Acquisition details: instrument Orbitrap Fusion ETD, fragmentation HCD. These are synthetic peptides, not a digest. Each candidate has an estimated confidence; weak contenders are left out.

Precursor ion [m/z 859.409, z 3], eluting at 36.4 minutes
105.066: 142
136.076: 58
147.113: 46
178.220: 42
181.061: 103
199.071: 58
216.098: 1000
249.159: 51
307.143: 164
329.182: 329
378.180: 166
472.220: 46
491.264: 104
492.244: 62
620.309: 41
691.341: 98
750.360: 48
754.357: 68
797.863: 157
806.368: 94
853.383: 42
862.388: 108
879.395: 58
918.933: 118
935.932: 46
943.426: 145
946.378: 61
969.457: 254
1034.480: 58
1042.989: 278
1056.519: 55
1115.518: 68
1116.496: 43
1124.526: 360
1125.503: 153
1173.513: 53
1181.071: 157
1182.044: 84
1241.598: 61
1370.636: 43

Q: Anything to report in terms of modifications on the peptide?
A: Yes, the peptide has carbamidomethylation on C21.

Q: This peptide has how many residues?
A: Residue count: 22.

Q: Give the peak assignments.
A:
136.076,immonium Y
147.113,y1+
199.071,b2-NH3+
216.098,b2+
307.143,y2+
329.182,b3+
378.180,y3+
472.220,y8++
491.264,y4+
492.244,b4+
620.309,y5+
691.341,y6+
754.357,y13++
797.863,y14++
806.368,y7+
862.388,y15++
918.933,y16++
943.426,y8+
969.457,y17++
1034.480,b18-H2O++
1042.989,y18++
1056.519,y9+
1115.518,y19-H2O++
1124.526,y19++
1181.071,y20++
1241.598,y11+
1370.636,y12+

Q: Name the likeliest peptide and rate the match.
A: SQIYFTLESHENALHDAEIAC[Carbamidomethyl]K (confidence 99%)

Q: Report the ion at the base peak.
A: The peak at m/z 216.098 belongs to b2+, i.e. the first 2 residues (SQ), charge 1+.

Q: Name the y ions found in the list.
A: y1, y2, y3, y4, y5, y6, y7, y8, y9, y11, y12, y13, y14, y15, y16, y17, y18, y19 and y20.

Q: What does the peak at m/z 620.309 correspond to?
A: At m/z 620.309: y5+, corresponding to the last 5 residues (EIACK), charge 1+.